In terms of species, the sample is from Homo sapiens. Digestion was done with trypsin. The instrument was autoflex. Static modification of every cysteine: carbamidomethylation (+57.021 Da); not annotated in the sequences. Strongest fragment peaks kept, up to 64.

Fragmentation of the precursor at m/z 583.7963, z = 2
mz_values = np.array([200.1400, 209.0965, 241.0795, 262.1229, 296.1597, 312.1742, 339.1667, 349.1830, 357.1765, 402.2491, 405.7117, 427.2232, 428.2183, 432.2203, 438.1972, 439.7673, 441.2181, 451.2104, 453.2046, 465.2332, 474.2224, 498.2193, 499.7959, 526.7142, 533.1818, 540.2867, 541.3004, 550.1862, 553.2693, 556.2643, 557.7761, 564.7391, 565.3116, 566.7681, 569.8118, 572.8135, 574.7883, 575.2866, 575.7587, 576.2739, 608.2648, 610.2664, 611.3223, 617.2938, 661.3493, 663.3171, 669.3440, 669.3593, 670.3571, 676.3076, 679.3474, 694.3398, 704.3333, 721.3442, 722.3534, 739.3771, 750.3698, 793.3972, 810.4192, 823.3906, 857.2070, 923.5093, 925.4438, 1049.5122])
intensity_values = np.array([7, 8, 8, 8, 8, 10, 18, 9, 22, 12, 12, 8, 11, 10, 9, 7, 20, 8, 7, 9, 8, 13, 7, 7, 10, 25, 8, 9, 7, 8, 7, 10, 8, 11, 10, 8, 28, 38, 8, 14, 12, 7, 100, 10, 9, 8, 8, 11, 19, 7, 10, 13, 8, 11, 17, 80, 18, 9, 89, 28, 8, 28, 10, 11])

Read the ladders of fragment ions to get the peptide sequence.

The precursor appears at m/z 583.7963 with charge 2+; its neutral mass is 1165.578 Da.

y series read C-terminus first; origin at water plus a proton (19.018):
y2 312.1742: +293.1564 = a gap that fits H + R (order open)
y3 441.2181: +129.0439 = E
y4 540.2867: +99.0686 = V
y5 611.3223: +71.0356 = A
y6 739.3771: +128.0548 = Q
y7 810.4192: +71.0421 = A
y8 923.5093: +113.0901 = L/I
Last y -> MH+ (whole peptide): 243.08 = a gap that fits D + Q, or E + N (order open)

b-ion series, N-terminus onward, starting at 1.007 (a proton):
b? 357.1765: +356.1692 = an unassigned stretch
b? 428.2183: +71.0418 = A
b? 556.2643: +128.0460 = Q

These singly charged ions give only part of the sequence: <gap 243.08>LAQAVE<gap 293.1564>. L = Leu or Ile.

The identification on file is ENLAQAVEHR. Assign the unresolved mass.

243.08 = EN (calculated 243.086)
293.1564 = HR (calculated 293.160)
Peptide mass: 1165.584 Da (calculated).

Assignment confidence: near certain
Fragment assignments: 312.1742 = y2+; 339.1667 = b3-H2O+; 357.1765 = b3+; 405.7117 = y7++; 428.2183 = b4+; 441.2181 = y3+; 540.2867 = y4+; 556.2643 = b5+; 574.7883 = parent-H2O++; 575.2866 = parent-NH3++; 611.3223 = y5+; 722.3534 = y6-NH3+; 739.3771 = y6+; 793.3972 = y7-NH3+; 810.4192 = y7+; 923.5093 = y8+